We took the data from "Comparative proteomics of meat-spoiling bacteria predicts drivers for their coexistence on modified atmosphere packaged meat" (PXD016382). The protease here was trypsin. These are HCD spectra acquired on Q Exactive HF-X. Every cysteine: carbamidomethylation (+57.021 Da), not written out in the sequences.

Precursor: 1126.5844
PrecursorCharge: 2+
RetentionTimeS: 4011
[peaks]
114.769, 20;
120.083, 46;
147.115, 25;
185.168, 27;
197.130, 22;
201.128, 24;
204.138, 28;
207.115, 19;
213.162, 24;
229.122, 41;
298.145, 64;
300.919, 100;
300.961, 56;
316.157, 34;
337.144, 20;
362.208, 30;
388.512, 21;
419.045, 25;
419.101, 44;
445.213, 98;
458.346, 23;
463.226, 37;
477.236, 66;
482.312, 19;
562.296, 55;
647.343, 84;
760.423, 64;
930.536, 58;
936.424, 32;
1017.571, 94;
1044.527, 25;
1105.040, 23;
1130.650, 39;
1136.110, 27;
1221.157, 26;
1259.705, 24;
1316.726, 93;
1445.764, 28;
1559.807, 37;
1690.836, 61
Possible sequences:
1) DLSFVMNEGEISGLLGIN[+0.9840]GTGK (confidence 0.90)
Modified residues: deamidation on N18 | Chemical formula: C97H158N24O35S | Calculated mass: 2251.1042 Da | Precursor mass error: +22.2 ppm | Share of listed intensity explained: 69% | Precursor neutral mass: 2251.154 Da | Stretches of unproven order: D1-L2, G13-L14, G16-I17, G19-T20
Labelled peaks:
120.083  imm. F
147.115  y1+
201.128  a2+
204.138  y2+
229.122  b2+
298.145  b3-H2O+
316.157  b3+
362.208  y4+
445.213  b4-H2O+
463.226  b4+
477.236  y5+
562.296  b5+
647.343  y7+
760.423  y8+
930.536  y10+
936.424  b8+
1017.571  y11+
1130.650  y12+
1259.705  y13+
1316.726  y14+
1445.764  y15+
1559.807  y16+
1690.836  y17+